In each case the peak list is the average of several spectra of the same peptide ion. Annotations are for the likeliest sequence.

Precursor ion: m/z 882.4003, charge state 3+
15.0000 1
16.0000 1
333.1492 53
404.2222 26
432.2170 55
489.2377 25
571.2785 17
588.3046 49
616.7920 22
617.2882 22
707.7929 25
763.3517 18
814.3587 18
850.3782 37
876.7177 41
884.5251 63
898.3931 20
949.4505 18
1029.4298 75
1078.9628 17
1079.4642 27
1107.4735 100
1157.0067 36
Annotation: 763.3517 (y6), 850.3782 (y7 +S), 949.4505 (y8 +V), 1029.4298 (y19^2), 1078.9628 (y20^2 +V), 1107.4735 (y21^2 +G), 1157.0067 (y22^2 +V), 814.3587 (y23^3 +Q), 333.1492 (b3 +FGQ), 432.2170 (b4 +V), 489.2377 (b5 +G), 588.3046 (b6 +V), 707.7929 (b14^2), 898.3931 (b18^2), 571.2785 (b6-NH3), 404.2222 (a4), 876.7177 (prec-NH3^3), 1079.4642 (y20^2+i)
Candidates, best first:
  FGQVGVGNNDDHSSPGQVSFPEDQK 0.90
PTMs: none | Chemical formula: C112H165N33O42 | Monoisotopic mass: 2644.1790 Da | Share of listed intensity explained: 86% | Backbone bonds with an ion: 9 of 24 | Residues whose order the peaks leave open: F1-G2, G7-S14, P15-Q17, F20-K25

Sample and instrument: The biological material was derived from Zea mays. The data were collected using CID fragmentation.